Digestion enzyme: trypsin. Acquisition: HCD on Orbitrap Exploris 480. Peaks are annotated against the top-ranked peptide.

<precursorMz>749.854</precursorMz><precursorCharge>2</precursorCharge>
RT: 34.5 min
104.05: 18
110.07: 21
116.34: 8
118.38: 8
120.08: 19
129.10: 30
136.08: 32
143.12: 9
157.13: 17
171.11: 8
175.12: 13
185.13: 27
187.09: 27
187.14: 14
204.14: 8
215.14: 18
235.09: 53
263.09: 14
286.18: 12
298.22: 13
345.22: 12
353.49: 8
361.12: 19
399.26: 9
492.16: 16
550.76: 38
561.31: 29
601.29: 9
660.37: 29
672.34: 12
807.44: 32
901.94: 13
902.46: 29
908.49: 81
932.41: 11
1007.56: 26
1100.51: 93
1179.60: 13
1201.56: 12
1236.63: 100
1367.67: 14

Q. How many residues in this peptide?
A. It contains 14 residues.

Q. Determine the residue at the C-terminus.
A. R, that is, arginine.

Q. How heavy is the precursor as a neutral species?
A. 1497.693 Da; that is (m/z − 1.00728) times 2.

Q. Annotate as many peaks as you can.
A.
104.05  immonium M
120.08  immonium F
143.12  LG-CO internal
171.11  LG internal
175.12  y1
235.09  a2
263.09  b2
345.22  y3
361.12  MGGD internal
492.16  b5
561.31  y5
660.37  y6
807.44  y7
908.49  y8
1007.56  y9
1179.60  y11
1236.63  y12
1367.67  y13

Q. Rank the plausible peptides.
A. MMGGDVTFVSELGR (0.90)
Looks chimeric with: LALTPAMESAFYGK (2+), giving b2 185.13, y2 204.14, b3 298.22, b4 399.26, y6 672.34, y10 1100.51, y11 1201.56